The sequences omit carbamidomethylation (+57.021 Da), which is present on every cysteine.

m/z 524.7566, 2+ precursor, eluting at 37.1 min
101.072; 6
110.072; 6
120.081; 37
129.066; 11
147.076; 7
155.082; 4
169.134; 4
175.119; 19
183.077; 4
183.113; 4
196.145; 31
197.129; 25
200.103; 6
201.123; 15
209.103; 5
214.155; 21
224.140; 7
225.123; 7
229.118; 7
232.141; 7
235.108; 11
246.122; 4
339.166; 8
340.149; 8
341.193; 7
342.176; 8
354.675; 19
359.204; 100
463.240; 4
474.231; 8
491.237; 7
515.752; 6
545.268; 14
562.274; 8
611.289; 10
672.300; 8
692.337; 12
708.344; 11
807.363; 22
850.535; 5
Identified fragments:
101.072: a1
120.081: imm F
175.119: y1
201.123: int ID-28
214.155: a2
224.140: b2-18
225.123: b2-17
229.118: int ID
339.166: b3-18
340.149: b3-17
341.193: y3-18
342.176: y3-17
359.204: y3
474.231: y4
515.752: parent-18(2+)
545.268: y5
672.300: b6-18
692.337: y6
807.363: y7
Interpretation: QIDFADPSR (very high)
Mods: none; Chemical formula: C45H69N13O16; Precursor error: +0.1 ppm; Intensity explained: 63%; Bond coverage: 6 of 8; From protein: Guanine nucleotide-binding protein G(i) subunit alpha-2 (GNAI2, P04899); Position in protein: 92-100; Taxon: Homo sapiens; Neutral mass: 1047.499 Da; Order not shown by the fragments: Q1-I2, P7-S8

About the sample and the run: The analysed material came from Homo sapiens. Sample conditions: material: brain microvessels; extract: tryptic peptides (FASP). Protease for the digest: trypsin. Instrument: Q Exactive HF (fragmentation by HCD).